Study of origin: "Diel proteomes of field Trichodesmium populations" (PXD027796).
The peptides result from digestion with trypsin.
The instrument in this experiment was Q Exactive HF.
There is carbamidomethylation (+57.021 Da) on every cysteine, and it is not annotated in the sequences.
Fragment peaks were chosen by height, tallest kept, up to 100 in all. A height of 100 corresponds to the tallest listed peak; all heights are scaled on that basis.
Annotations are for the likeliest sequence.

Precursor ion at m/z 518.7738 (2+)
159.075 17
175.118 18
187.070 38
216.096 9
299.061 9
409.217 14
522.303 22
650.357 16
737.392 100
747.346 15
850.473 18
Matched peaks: 159.075 (a(2)), 175.118 (y(1)), 187.070 (b(2)), 216.096 (internal-SQ), 409.217 (y(3)), 522.303 (y(4)), 650.357 (y(5)), 737.392 (y(6)), 850.473 (y(7))
Candidate peptides:
1. GEISQIFSR	0.99
Monoisotopic mass: 1035.5349 Da; Mass error: -1.8 ppm; Bonds covered: 6 of 8; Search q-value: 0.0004; Precursor neutral mass: 1035.533 Da; Residues the ladder does not order: G1-E2, F7-S8